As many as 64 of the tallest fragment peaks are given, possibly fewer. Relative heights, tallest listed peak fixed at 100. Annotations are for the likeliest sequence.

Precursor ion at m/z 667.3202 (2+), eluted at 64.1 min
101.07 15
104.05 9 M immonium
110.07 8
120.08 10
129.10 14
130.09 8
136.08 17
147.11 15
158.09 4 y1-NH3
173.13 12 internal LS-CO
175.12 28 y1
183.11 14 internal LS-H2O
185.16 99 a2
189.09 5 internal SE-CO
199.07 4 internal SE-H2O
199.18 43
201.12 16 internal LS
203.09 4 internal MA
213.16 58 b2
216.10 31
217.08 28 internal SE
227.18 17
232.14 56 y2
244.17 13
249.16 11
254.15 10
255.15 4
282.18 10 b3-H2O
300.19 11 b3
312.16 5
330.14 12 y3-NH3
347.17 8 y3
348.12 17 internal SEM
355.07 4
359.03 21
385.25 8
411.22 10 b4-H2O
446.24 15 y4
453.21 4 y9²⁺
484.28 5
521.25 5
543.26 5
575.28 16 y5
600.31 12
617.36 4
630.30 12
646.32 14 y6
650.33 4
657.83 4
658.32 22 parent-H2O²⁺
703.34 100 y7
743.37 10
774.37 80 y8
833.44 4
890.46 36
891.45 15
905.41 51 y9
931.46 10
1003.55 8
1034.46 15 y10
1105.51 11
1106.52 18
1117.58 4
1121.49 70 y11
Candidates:
1) VLSEMAGAEVDGR | probable
PTMs: none; Chemical formula: C54H92N16O21S; Monoisotopic mass: 1332.6344 Da; Mass error: -6.4 ppm; Explained intensity: 65%; Precursor neutral mass: 1332.626 Da
Likely also present: TNNLGSEVTIER [z=2] - b2 216.10, y5 617.36, y7 833.44, y8 890.46, y9 1003.55, y10 1117.58

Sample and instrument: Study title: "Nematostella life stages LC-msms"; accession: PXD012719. Species of origin: Nematostella vectensis. For digestion, trypsin was used. MS2 spectra: HCD, acquired on Q Exactive.